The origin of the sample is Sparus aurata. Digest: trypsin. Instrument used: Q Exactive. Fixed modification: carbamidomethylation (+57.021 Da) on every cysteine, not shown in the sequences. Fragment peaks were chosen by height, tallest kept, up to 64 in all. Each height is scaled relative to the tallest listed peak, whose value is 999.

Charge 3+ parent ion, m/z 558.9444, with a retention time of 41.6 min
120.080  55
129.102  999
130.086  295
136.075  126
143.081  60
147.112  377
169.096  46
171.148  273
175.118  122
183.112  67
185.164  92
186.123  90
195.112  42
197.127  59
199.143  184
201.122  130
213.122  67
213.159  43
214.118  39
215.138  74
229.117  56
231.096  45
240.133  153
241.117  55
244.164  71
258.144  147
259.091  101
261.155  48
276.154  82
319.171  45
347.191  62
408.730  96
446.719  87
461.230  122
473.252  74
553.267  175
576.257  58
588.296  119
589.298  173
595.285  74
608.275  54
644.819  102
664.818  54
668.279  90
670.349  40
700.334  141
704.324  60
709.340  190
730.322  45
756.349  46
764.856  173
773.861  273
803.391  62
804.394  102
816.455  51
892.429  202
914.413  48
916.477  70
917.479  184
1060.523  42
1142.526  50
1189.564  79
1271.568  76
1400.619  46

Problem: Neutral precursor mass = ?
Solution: That works out to 1673.811 Da: (m/z − 1.00728) × 3.

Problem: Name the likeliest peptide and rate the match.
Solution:
- KEEVEDEARELAEK (prob. 0.99)

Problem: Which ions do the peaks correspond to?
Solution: y1 +K = 147.112, y2 +E = 276.154, y3 +A = 347.191, y7 = 816.455, y7 2+ = 408.730, y8 2+ +E = 473.252, y9 +D = 1060.523, y10 +E = 1189.564, y10 2+ = 595.285, y11 2+ +V = 644.819, y12 2+ +E = 709.340, y13 2+ +E = 773.861, b2 +KE = 258.144, b6 = 730.322, b10 2+ = 608.275, b11 2+ +L = 664.818, b12 2+ +A = 700.334, b13 2+ +E = 764.856, y1-H2O = 129.102, y1-NH3 = 130.086, b2-H2O = 240.133, b2-NH3 = 241.117, b13-NH3 2+ = 756.349, parent-NH3 3+ = 553.267

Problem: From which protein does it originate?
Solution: Uncharacterized protein (A0A671VUC7), residues 243 to 256; number of other genes with the same peptide: 1.

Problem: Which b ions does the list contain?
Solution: b2, b6, b10, b11, b12 and b13.

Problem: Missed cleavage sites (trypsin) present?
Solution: 2, namely after K1 and R9.

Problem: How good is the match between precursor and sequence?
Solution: Error +0.3 ppm vs. calculated m/z 558.9442.